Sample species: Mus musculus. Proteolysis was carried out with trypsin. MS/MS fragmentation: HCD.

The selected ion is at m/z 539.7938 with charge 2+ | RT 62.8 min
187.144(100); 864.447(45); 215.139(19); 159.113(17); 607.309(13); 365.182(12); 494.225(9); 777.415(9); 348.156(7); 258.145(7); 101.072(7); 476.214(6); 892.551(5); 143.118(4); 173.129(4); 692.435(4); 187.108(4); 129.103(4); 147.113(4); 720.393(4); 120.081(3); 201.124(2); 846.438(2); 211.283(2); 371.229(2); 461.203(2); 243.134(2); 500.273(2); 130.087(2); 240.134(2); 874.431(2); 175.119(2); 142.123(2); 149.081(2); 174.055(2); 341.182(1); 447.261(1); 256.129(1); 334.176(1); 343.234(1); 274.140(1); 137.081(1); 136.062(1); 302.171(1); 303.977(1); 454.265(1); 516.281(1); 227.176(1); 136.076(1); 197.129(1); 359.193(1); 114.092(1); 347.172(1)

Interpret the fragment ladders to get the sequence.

In neutral form, the 2+ precursor at m/z 539.7938 has a mass of 1077.573 Da.

The y-ion series, read from the C-terminus, with a start of 19.018 (water plus a proton):
y1 147.113: +128.095 = K
y 365.182: +218.069 = possibly A + M(+15.99), or M + S
y 494.225: +129.043 = E
y 607.309: +113.084 = L/I
y 720.393: +113.084 = L/I
y 777.415: +57.022 = G
y 864.447: +87.032 = S
Delta mass, final y ion to intact peptide (MH+): 214.13 = possibly L/I + T

b ions, from the N-terminus, starting at a proton (1.007):
b2 215.139: +214.132 = possibly L/I + T
b3 302.171: +87.032 = S
b4 359.193: +57.022 = G

Result: [214.132 Da]SGLLE[218.069 Da]K, incomplete where a mass is shown. Each L may be isoleucine.

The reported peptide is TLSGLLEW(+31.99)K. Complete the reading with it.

214.132: TL, 214.132 by calculation
218.069: W(+31.99), 218.069 by calculation
Calculated mass 1077.571 Da; observed 1077.573 Da.

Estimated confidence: 0.90
Peak annotations: 187.144 is a2+; 864.447 is y7+; 215.139 is b2+; 607.309 is y4+; 365.182 is y2+; 494.225 is y3+; 777.415 is y6+; 348.156 is y2-NH3+; 258.145 is int(LSG); 476.214 is y3-H2O+; 173.129 is int(LS-CO); 129.103 is y1-H2O+; 147.113 is y1+; 720.393 is y5+; 201.124 is int(LS); 846.438 is y7-H2O+; 371.229 is int(LSGL); 461.203 is int(LEW(+31.99)); 243.134 is int(LE); 130.087 is y1-NH3+; 240.134 is int(LSG-H2O); 341.182 is b4-H2O+; 302.171 is b3+; 454.265 is b5-H2O+; 227.176 is int(LL); 197.129 is b2-H2O+; 359.193 is b4+; 347.172 is y2-H2O+